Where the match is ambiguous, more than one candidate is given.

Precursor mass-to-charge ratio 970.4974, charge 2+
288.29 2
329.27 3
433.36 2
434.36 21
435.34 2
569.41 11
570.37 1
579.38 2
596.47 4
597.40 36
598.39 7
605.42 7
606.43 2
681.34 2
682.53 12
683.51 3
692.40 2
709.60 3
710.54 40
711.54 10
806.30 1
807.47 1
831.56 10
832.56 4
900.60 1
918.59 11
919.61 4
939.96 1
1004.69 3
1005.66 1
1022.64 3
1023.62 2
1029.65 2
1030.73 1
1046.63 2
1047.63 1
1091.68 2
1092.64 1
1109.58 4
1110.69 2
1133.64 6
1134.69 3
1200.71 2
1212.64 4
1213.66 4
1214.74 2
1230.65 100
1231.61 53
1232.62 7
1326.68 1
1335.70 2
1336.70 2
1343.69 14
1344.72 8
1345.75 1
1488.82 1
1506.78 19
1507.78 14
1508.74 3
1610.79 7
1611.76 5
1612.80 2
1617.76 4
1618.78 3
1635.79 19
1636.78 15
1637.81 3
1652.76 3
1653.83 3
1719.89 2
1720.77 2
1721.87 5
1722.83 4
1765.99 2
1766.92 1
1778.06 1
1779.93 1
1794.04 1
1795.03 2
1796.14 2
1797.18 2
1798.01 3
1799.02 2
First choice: [iTRAQ8plex]-EYLPSQSPESTELR [high]
Mods: an iTRAQ 8-plex tag on the N-terminus
Chemical formula: C77[13C]7H134N21[15N]O30
Monoisotopic mass: 1938.9841 Da
Mass error: -2.0 ppm
Explained intensity: 83%
Labelled peaks: 1230.65 [y11]; 1231.61 [y11+i]; 710.54 [b3]; 597.40 [b2]; 434.36 [b1]; 1506.78 [y13]; 1635.79 [b12-NH3]; 1636.78 [b12-NH3+i]; 1343.69 [y12]; 1507.78 [y13+i]; 682.53 [a3]; 918.59 [y8]; 569.41 [a2]; 831.56 [y7]; 711.54 [b3+i]; 1344.72 [y12+i]; 605.42 [y5]; 598.39 [b2+i]; 1133.64 [y10]; 1213.66 [y11-NH3]; 1109.58 [b7]; 1212.64 [y11-H2O]; 919.61 [y8+i]; 832.56 [y7+i]; 1652.76 [b12]; 1022.64 [b6]; 1004.69 [b6-H2O]; 1134.69 [y10+i]; 1653.83 [b12+i]; 1335.70 [b9]; 435.34 [b1+i]; 288.29 [y2]; 1023.62 [b6+i]; 1336.70 [b9+i]; 606.43 [y5+i]; 1110.69 [b7+i]; 1091.68 [b7-H2O]; 1765.99 [b13]; 1214.74 [y11-NH3+i]; 1766.92 [b13+i]

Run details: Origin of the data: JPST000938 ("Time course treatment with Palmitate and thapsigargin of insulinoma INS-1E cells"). Sampled organism(s): Rattus rattus. Recorded for this sample: material: INS-1E insulinoma cells; strain: INS-1E. The proteins underwent trypsin digestion. Data were collected with CID fragmentation on LTQ Orbitrap Velos. Fragment masses are of low resolution, good to about 0.5 m/z.